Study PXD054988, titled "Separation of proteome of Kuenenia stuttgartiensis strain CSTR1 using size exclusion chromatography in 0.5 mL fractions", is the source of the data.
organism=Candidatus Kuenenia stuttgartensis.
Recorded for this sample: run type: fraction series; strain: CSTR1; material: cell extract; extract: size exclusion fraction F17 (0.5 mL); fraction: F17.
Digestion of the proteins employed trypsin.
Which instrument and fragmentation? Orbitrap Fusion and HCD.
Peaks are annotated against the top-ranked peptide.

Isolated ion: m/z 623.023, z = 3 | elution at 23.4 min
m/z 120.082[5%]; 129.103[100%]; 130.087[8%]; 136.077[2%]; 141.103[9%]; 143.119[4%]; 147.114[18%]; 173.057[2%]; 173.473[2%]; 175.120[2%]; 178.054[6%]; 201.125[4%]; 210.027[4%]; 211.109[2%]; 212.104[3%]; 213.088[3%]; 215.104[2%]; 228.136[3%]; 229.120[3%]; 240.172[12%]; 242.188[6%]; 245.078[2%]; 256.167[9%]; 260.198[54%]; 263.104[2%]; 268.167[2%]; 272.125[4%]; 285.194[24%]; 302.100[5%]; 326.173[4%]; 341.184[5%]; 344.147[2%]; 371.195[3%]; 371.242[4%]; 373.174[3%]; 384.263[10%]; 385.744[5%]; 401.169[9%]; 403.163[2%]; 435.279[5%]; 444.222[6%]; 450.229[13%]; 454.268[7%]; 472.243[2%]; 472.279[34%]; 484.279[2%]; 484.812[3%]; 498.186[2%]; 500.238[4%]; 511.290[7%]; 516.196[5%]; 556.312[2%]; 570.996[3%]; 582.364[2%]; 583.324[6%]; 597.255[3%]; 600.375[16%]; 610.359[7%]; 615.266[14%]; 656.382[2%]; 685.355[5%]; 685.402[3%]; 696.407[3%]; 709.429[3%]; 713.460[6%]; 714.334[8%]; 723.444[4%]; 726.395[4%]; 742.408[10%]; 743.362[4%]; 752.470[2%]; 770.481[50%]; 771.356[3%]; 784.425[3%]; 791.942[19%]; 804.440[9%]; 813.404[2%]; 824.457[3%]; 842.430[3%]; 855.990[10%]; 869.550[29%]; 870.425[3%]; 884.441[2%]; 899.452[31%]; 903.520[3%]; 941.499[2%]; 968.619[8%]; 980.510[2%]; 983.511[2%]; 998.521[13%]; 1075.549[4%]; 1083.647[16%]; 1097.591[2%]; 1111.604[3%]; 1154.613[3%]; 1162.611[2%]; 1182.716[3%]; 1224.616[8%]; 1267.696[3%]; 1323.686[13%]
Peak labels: 129.10 (a1) | 130.09 (y1-NH3) | 147.11 (y1) | 173.06 (internal-GD) | 201.13 (internal-EV-CO) | 211.11 (internal-EV-H2O) | 213.09 (internal-PD) | 215.10 (internal-VD) | 229.12 (internal-EV) | 242.19 (y2-H2O) | 245.08 (internal-DE) | 256.17 (internal-VVG) | 260.20 (y2) | 268.17 (b2-NH3) | 272.13 (internal-VGD) | 285.19 (b2) | 302.10 (internal-GDE) | 326.17 (internal-PDI) | 341.18 (internal-KPD) | 344.15 (internal-DEV) | 371.20 (internal-DVVG) | 384.26 (b3) | 385.74 (y7++) | 401.17 (internal-VGDE) | 435.28 (y8++) | 450.23 (b8++) | 454.27 (y4-H2O) | 472.28 (y4) | 484.81 (y9++) | 556.31 (b5) | 571.00 (y16+++) | 582.36 (y5-H2O) | 600.38 (y5) | 656.38 (y12++) | 685.36 (b6) | 713.46 (y6) | 742.41 (y14++) | 752.47 (y7-H2O) | 770.48 (y7) | 784.43 (b7) | 791.94 (y15++) | 804.44 (b15++) | 855.99 (y16++) | 869.55 (y8) | 899.45 (b8) | 968.62 (y9) | 980.51 (b9-H2O) | 998.52 (b9) | 1083.65 (y10) | 1097.59 (b10) | 1154.61 (b11) | 1182.72 (y11) | 1267.70 (b12)
Assignment: [Carbamidomethyl]-VKVGDEVDVVGIKPDIK
Match confidence: more likely than not, 80%
Observed mass: 1866.047 Da